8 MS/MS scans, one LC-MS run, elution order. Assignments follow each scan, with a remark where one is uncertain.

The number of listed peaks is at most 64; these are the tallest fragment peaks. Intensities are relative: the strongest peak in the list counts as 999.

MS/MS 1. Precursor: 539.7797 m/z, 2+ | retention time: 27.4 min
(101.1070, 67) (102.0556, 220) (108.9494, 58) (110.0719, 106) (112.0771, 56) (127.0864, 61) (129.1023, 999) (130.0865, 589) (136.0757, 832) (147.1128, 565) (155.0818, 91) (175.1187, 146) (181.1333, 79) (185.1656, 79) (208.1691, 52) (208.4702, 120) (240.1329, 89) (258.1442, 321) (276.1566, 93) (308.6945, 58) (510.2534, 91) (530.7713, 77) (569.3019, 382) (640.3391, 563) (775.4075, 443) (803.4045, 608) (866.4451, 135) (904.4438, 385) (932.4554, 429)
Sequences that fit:
#1 [+42.0106]-RIQEAYEK (75%)
#2 something unlisted (25%)
Precursor neutral mass: 1077.545 Da
Assigned peaks:
(101.1070, 67)(Imm-K) (102.0556, 220)(Imm-E) (108.9494, 58)(?) (110.0719, 106)(?) (112.0771, 56)(?) (127.0864, 61)(?) (129.1023, 999)(y(1)-H2O) (130.0865, 589)(y(1)-NH3) (136.0757, 832)(Imm-Y) (147.1128, 565)(y(1)) (155.0818, 91)(?) (175.1187, 146)(?) (181.1333, 79)(?) (185.1656, 79)(?) (208.1691, 52)(?) (208.4702, 120)(?) (240.1329, 89)(?) (258.1442, 321)(y(2)-H2O) (276.1566, 93)(y(2)) (308.6945, 58)(?) (510.2534, 91)(y(4)) (530.7713, 77)(parent-H2O^2+) (569.3019, 382)(b(4)) (640.3391, 563)(b(5)) (775.4075, 443)(a(6)) (803.4045, 608)(b(6)) (866.4451, 135)(?) (904.4438, 385)(?) (932.4554, 429)(b(7))

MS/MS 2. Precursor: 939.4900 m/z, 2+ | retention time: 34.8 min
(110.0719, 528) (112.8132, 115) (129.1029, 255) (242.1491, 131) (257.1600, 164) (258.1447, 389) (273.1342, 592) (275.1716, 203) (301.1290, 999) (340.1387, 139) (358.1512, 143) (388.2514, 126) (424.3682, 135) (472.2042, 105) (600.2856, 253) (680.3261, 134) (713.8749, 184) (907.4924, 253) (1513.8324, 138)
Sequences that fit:
#1 HYGNKPIGM[+15.9949]GGTFIIQK at M+1 (85%)
#2 something unlisted (15%)
Precursor neutral mass: 1876.965 Da (M+1 peak)
Assigned peaks:
(110.0719, 528)(Imm-H) (112.8132, 115)(?) (129.1029, 255)(y(1)-H2O) (242.1491, 131)(int(IQ)) (257.1600, 164)(y(2)-H2O) (258.1447, 389)(y(2)-NH3) (273.1342, 592)(a(2)) (275.1716, 203)(y(2)) (301.1290, 999)(b(2)) (340.1387, 139)(b(3)-H2O) (358.1512, 143)(b(3)) (388.2514, 126)(y(3)) (424.3682, 135)(?) (472.2042, 105)(?) (600.2856, 253)(b(5)) (680.3261, 134)(?) (713.8749, 184)(?) (907.4924, 253)(?) (1513.8324, 138)(?)

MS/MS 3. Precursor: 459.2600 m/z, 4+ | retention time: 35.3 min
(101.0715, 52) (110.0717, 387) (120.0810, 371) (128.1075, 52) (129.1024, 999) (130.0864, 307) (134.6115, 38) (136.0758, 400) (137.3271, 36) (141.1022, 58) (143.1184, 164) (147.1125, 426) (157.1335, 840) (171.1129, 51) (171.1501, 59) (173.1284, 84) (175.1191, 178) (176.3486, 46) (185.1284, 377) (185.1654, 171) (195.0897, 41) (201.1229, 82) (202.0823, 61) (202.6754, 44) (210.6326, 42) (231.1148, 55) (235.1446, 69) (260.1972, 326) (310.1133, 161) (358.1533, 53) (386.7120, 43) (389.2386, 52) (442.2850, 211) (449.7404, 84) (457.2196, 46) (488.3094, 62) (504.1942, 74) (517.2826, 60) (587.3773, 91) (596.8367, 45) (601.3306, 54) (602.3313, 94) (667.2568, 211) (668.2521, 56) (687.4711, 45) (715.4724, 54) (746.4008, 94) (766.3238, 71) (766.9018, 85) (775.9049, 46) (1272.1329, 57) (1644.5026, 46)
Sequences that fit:
#1 ALVYGHHGDPAKVVELK at M+1 (99%)
Precursor neutral mass: 1833.011 Da (M+1 peak)
Assigned peaks:
(101.0715, 52)(?) (110.0717, 387)(Imm-H) (120.0810, 371)(?) (128.1075, 52)(?) (129.1024, 999)(y(1)-H2O) (130.0864, 307)(y(1)-NH3) (134.6115, 38)(?) (136.0758, 400)(Imm-Y) (137.3271, 36)(?) (141.1022, 58)(?) (143.1184, 164)(?) (147.1125, 426)(y(1)) (157.1335, 840)(a(2)) (171.1129, 51)(?) (171.1501, 59)(?) (173.1284, 84)(?) (175.1191, 178)(?) (176.3486, 46)(?) (185.1284, 377)(b(2)) (185.1654, 171)(?) (195.0897, 41)(int(GH)) (201.1229, 82)(?) (202.0823, 61)(?) (202.6754, 44)(?) (210.6326, 42)(?) (231.1148, 55)(?) (235.1446, 69)(?) (260.1972, 326)(y(2)) (310.1133, 161)(int(HGD)) (358.1533, 53)(int(YGH)) (386.7120, 43)(?) (389.2386, 52)(y(3)) (442.2850, 211)(y(8)^2+) (449.7404, 84)(?) (457.2196, 46)(int(VYGH)) (488.3094, 62)(y(4)) (504.1942, 74)(?) (517.2826, 60)(y(14)^3+) (587.3773, 91)(y(5)) (596.8367, 45)(y(11)^2+) (601.3306, 54)(?) (602.3313, 94)(?) (667.2568, 211)(?) (668.2521, 56)(?) (687.4711, 45)(?) (715.4724, 54)(y(6)) (746.4008, 94)(?) (766.3238, 71)(?) (766.9018, 85)(y(14)-NH3^2+) (775.9049, 46)(?) (1272.1329, 57)(?) (1644.5026, 46)(?)

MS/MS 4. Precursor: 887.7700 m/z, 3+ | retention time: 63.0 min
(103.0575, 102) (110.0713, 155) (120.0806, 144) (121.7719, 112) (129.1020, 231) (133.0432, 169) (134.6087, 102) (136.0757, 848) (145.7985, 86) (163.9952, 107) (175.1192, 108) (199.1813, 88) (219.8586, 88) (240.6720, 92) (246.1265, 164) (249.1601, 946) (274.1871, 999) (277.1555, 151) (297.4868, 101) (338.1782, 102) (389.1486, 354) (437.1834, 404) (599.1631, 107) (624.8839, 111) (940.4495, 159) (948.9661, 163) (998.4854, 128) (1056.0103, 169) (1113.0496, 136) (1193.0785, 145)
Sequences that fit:
#1 YIC[+57.0215]LDVANGYSEHFVEFVKDVR at M+1 (90%)
Precursor neutral mass: 2660.288 Da (M+1 peak)
Assigned peaks:
(103.0575, 102)(?) (110.0713, 155)(Imm-H) (120.0806, 144)(Imm-F) (121.7719, 112)(?) (129.1020, 231)(?) (133.0432, 169)(Imm-C(cam)) (134.6087, 102)(?) (136.0757, 848)(Imm-Y) (145.7985, 86)(?) (163.9952, 107)(?) (175.1192, 108)(y(1)) (199.1813, 88)(?) (219.8586, 88)(?) (240.6720, 92)(?) (246.1265, 164)(?) (249.1601, 946)(a(2)) (274.1871, 999)(y(2)) (277.1555, 151)(b(2)) (297.4868, 101)(?) (338.1782, 102)(?) (389.1486, 354)(int(C[+57.0215]LD)) (437.1834, 404)(b(3)) (599.1631, 107)(?) (624.8839, 111)(?) (940.4495, 159)(y(16)-NH3^2+) (948.9661, 163)(y(16)^2+) (998.4854, 128)(y(17)^2+) (1056.0103, 169)(y(18)^2+) (1113.0496, 136)(?) (1193.0785, 145)(?)

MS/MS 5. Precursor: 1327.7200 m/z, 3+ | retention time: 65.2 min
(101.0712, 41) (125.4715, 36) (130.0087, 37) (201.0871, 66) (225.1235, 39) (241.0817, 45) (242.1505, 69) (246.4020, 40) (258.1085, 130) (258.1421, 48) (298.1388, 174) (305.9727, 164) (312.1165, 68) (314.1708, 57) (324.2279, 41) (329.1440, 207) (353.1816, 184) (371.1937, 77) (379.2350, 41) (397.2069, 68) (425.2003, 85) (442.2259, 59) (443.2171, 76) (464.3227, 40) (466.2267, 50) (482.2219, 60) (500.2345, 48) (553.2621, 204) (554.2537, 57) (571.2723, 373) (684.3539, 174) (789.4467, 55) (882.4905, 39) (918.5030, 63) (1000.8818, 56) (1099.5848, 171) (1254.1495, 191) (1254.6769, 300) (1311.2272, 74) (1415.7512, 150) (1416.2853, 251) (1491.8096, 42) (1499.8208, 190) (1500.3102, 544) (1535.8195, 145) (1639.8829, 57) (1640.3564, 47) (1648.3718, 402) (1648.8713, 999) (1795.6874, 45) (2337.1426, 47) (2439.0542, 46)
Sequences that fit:
#1 ELQEALPEAPAPLLPHITATSLLGTREPDTEVITVEK at M+2 (60%)
#2 something unlisted (40%)
Precursor neutral mass: 3980.138 Da (M+2 peak)
Assigned peaks:
(101.0712, 41)(Imm-Q) (125.4715, 36)(?) (130.0087, 37)(?) (201.0871, 66)(?) (225.1235, 39)(b(2)-H2O) (241.0817, 45)(?) (242.1505, 69)(?) (246.4020, 40)(?) (258.1085, 130)(?) (258.1421, 48)(y(2)-H2O) (298.1388, 174)(int(PEA)) (305.9727, 164)(?) (312.1165, 68)(?) (314.1708, 57)(int(EAL)) (324.2279, 41)(int(PLL)) (329.1440, 207)(int(QEA)) (353.1816, 184)(b(3)-H2O) (371.1937, 77)(b(3)) (379.2350, 41)(int(PAPL)) (397.2069, 68)(?) (425.2003, 85)(?) (442.2259, 59)(int(LQEA)) (443.2171, 76)(?) (464.3227, 40)(?) (466.2267, 50)(int(PEAPA)) (482.2219, 60)(b(4)-H2O) (500.2345, 48)(b(4)) (553.2621, 204)(b(5)-H2O) (554.2537, 57)(b(5)-NH3) (571.2723, 373)(b(5)) (684.3539, 174)(b(6)) (789.4467, 55)(?) (882.4905, 39)(?) (918.5030, 63)(y(8)) (1000.8818, 56)(?) (1099.5848, 171)(?) (1254.1495, 191)(y(23)^2+) (1254.6769, 300)(?) (1311.2272, 74)(?) (1415.7512, 150)(y(12)) (1416.2853, 251)(b(27)-H2O^2+) (1491.8096, 42)(?) (1499.8208, 190)(y(28)^2+) (1500.3102, 544)(y(28)^2+ isotope) (1535.8195, 145)(?) (1639.8829, 57)(y(31)-NH3^2+) (1640.3564, 47)(?) (1648.3718, 402)(y(31)^2+) (1648.8713, 999)(y(31)^2+ isotope) (1795.6874, 45)(?) (2337.1426, 47)(?) (2439.0542, 46)(?)

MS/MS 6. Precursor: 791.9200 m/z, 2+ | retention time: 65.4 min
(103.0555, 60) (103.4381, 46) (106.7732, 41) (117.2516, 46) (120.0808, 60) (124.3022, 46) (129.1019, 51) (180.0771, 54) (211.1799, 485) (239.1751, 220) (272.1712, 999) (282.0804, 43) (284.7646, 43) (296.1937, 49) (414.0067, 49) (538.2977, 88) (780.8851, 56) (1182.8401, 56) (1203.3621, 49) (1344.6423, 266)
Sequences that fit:
#1 [+26.0157]-IVGGNAAQLAQFDPR (35%)
#2 something unlisted (65%)
Precursor neutral mass: 1581.825 Da
Assigned peaks:
(103.0555, 60)(?) (103.4381, 46)(?) (106.7732, 41)(?) (117.2516, 46)(?) (120.0808, 60)(Imm-F) (124.3022, 46)(?) (129.1019, 51)(?) (180.0771, 54)(?) (211.1799, 485)(a(2)) (239.1751, 220)(b(2)) (272.1712, 999)(y(2)) (282.0804, 43)(?) (284.7646, 43)(?) (296.1937, 49)(b(3)) (414.0067, 49)(?) (538.2977, 88)(b(6)) (780.8851, 56)(?) (1182.8401, 56)(?) (1203.3621, 49)(?) (1344.6423, 266)(?)

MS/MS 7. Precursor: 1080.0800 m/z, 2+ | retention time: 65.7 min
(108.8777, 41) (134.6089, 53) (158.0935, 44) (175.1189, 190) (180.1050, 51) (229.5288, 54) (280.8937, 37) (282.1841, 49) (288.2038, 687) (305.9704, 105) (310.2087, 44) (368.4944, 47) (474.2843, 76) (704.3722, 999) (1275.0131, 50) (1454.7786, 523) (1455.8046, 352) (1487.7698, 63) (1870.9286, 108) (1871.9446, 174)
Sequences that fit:
#1 APLVC[+57.0215]LPVFVSRDPGFDLR at M+1 (60%)
#2 something unlisted (40%)
Precursor neutral mass: 2158.145 Da (M+1 peak)
Assigned peaks:
(108.8777, 41)(?) (134.6089, 53)(?) (158.0935, 44)(y(1)-NH3) (175.1189, 190)(y(1)) (180.1050, 51)(?) (229.5288, 54)(?) (280.8937, 37)(?) (282.1841, 49)(b(3)) (288.2038, 687)(y(2)) (305.9704, 105)(?) (310.2087, 44)(?) (368.4944, 47)(?) (474.2843, 76)(?) (704.3722, 999)(y(6)) (1275.0131, 50)(?) (1454.7786, 523)(b(13)) (1455.8046, 352)(?) (1487.7698, 63)(y(13)-NH3) (1870.9286, 108)(b(17)) (1871.9446, 174)(b(17) isotope)

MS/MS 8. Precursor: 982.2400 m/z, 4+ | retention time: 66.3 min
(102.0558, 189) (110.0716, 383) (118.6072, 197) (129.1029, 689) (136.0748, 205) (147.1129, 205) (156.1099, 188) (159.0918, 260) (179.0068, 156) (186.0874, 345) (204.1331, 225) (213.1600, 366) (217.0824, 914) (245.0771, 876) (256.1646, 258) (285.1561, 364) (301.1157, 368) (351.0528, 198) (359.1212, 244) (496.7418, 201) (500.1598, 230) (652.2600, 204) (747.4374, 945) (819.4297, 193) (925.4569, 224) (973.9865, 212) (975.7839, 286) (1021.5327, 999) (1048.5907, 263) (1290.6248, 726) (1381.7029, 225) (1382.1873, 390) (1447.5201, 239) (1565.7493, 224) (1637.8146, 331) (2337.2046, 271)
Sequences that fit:
#1 DENGEIAAIIHPNLQDQDWKPLHPGDPMFLTLDGK at M+1 (40%)
#2 DENGEIAAIIHPN[+0.9840]LQDQDWKPLHPGDPMFLTLDGK (10%)
#3 something unlisted (50%)
Precursor neutral mass: 3924.931 Da (M+1 peak)
Assigned peaks (first sequence):
(102.0558, 189)(Imm-E) (110.0716, 383)(Imm-H) (118.6072, 197)(?) (129.1029, 689)(y(1)-H2O) (136.0748, 205)(?) (147.1129, 205)(y(1)) (156.1099, 188)(?) (159.0918, 260)(Imm-W) (179.0068, 156)(?) (186.0874, 345)(?) (204.1331, 225)(y(2)) (213.1600, 366)(?) (217.0824, 914)(a(2)) (245.0771, 876)(b(2)) (256.1646, 258)(int(IAA)) (285.1561, 364)(?) (301.1157, 368)(int(ENG)) (351.0528, 198)(?) (359.1212, 244)(b(3)) (496.7418, 201)(?) (500.1598, 230)(?) (652.2600, 204)(?) (747.4374, 945)(?) (819.4297, 193)(y(15)^2+) (925.4569, 224)(?) (973.9865, 212)(?) (975.7839, 286)(?) (1021.5327, 999)(y(9)) (1048.5907, 263)(?) (1290.6248, 726)(y(12)) (1381.7029, 225)(y(24)^2+) (1382.1873, 390)(?) (1447.5201, 239)(?) (1565.7493, 224)(?) (1637.8146, 331)(y(15)) (2337.2046, 271)(?)

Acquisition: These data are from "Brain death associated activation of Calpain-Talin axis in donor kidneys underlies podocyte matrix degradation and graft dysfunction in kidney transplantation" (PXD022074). The sample was prepared from Homo sapiens. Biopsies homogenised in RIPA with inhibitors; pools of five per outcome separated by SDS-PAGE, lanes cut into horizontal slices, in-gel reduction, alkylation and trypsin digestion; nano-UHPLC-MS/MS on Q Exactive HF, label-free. Conditions of this sample: run type: fraction series; material: kidney cortex biopsy, pooled; fraction: gel slice 16. Protein digestion was performed with trypsin. Instrument for these spectra: Q Exactive HF.